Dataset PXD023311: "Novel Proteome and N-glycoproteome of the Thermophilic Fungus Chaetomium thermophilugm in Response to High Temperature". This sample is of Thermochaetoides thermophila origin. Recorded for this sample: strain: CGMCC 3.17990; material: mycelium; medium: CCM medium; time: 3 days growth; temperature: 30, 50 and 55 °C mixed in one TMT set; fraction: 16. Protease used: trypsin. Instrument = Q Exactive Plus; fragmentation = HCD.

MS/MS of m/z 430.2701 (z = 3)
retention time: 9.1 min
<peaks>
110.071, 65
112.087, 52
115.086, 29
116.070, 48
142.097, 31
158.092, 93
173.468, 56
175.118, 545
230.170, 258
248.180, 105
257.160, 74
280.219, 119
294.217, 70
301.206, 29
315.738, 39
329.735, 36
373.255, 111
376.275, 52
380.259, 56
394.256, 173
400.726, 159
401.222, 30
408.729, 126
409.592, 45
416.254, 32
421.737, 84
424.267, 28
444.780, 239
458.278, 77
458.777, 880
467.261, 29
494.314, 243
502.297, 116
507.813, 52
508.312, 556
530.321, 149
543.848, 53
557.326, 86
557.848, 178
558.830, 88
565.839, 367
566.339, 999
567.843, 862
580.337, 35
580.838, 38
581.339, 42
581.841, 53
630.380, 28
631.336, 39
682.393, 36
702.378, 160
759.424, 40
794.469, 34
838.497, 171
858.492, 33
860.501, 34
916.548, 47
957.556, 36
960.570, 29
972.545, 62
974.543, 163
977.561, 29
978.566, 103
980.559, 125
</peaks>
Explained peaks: 175.118 y(1) | 373.255 y(3) | 502.297 y(4) | 631.336 y(5) | 702.378 y(6) | 294.217 b(1)^2 | 329.735 b(2)^2 | 394.256 b(3)^2 | 916.548 b(4) | 458.777 b(4)^2 | 508.312 b(5)^2 | 557.848 b(6)^2 | 158.092 y(1)-17 | 257.160 y(2)-17 | 424.267 precursor-18^3 | 112.087 immonium R-17 | 230.170 cleaved tag
Candidate: (tmt)-K(tmt)AEEVVR
Assignment confidence: very high
Competing matches: none in contention
Elemental formula: C51[13C]8H103N13[15N]2O16
Theoretical neutral mass: 1287.7916 Da
Precursor mass error: -2.4 ppm
Matched intensity: 39%
Bond coverage: 6 of 6
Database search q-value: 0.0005
Protein match: General negative regulator of transcription subunit 1 (CTHT_0042750, G0SAL9)
Protein positions: 856-862
Organism: Chaetomium thermophilum